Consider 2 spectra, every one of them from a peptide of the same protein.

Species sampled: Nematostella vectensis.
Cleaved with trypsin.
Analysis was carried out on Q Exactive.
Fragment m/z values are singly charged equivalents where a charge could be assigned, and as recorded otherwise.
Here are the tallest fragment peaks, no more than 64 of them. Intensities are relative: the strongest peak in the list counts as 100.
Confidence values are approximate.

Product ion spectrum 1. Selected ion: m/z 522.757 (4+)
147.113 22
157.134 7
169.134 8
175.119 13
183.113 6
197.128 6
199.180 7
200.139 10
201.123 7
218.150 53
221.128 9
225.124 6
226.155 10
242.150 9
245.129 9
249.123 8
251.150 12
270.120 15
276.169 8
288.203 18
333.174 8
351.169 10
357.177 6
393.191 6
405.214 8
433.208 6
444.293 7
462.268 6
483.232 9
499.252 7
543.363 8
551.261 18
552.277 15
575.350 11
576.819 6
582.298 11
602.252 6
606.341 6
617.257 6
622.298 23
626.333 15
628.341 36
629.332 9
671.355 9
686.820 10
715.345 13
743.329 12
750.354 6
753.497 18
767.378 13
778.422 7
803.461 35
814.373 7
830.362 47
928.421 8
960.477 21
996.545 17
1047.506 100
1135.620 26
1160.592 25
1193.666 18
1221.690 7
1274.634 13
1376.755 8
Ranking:
  FKEFFDNLSGRDGEIDAK [very high]
Matched peaks: {"y10": 1047.51, "y2": 218.15, "y11": 1160.59, "y1": 147.11, "y9": 960.48, "b4": 552.28, "y12": 1274.63, "y13-NH3++": 686.82, "y2-H2O": 200.14, "y3": 333.17, "b3": 405.21, "b2": 276.17, "b7": 928.42, "b6": 814.37, "y2-NH3": 201.12}

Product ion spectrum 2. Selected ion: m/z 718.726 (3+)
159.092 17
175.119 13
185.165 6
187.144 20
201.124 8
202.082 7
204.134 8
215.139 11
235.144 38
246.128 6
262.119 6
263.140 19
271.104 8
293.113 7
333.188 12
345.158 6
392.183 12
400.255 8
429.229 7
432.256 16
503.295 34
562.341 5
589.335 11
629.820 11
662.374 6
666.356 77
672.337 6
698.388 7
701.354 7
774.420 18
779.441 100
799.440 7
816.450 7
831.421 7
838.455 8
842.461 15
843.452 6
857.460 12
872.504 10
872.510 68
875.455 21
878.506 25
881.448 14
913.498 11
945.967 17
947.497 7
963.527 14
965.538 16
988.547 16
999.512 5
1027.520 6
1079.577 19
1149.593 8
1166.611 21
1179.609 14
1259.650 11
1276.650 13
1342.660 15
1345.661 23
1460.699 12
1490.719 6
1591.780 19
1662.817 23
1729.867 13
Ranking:
  GALKEAGFTLSNSVLYAVSAR [very high]
Matched peaks: {"y7": 779.44, "y6": 666.36, "y5": 503.30, "y8": 878.51, "b9": 875.46, "y11": 1166.61, "TL-CO internal": 187.14, "y10": 1079.58, "b8": 774.42, "y9": 965.54, "y4": 432.26, "b10": 988.55, "b13": 1276.65, "y1": 175.12, "b9-H2O": 857.46, "y3": 333.19, "TL internal": 215.14, "b13-H2O++": 629.82, "y11-NH3": 1149.59, "LS internal": 201.12, "SN internal": 202.08, "b9-H2O++": 429.23}

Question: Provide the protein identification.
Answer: Uncharacterized protein (NEMVEDRAFT_v1g243450, A7S7W7).

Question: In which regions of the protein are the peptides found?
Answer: FKEFFDNLSGRDGEIDAK (513-530), GALKEAGFTLSNSVLYAVSAR (606-626).

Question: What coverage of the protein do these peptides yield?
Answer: Covered: 39 of 678 residues = 6%.